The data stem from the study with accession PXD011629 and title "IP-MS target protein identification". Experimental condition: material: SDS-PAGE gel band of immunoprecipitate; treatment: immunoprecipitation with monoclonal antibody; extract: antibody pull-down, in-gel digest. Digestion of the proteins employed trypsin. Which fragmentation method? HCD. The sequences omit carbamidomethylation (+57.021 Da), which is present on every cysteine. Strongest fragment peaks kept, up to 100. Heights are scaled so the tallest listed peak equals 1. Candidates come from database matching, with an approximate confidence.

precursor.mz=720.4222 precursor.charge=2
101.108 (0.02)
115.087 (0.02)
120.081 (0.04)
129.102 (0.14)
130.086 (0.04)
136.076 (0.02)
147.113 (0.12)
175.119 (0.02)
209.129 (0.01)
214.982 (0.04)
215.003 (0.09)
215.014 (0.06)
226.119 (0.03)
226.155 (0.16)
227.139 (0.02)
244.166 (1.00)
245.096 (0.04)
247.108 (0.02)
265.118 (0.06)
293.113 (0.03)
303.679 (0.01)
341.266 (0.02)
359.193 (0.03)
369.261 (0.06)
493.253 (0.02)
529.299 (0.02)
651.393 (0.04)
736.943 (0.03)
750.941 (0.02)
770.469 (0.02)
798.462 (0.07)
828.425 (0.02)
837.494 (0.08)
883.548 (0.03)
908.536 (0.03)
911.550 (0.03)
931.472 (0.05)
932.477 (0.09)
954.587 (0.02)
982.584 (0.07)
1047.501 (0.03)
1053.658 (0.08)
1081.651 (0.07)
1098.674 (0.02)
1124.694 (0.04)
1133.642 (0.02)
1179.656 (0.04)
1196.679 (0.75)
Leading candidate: RIVPGQFLAVDPK (0.99)
Elemental formula: C67H110N18O17
Bonds covered: 8 of 12
Precursor neutral mass: 1438.830 Da
Stretches of unproven order: R1-V3, P4-Q6
Marked peaks: 101.108 = immonium K, 120.081 = immonium F, 129.102 = y1-H2O, 130.086 = y1-NH3, 147.113 = y1, 226.155 = y2-H2O, 227.139 = y2-NH3, 244.166 = y2, 341.266 = a3, 359.193 = y3, 369.261 = b3, 529.299 = y5, 651.393 = b6, 770.469 = a7, 798.462 = b7, 883.548 = a8, 911.550 = b8, 954.587 = a9, 982.584 = b9, 1053.658 = a10, 1081.651 = b10, 1179.656 = b11-NH3, 1196.679 = b11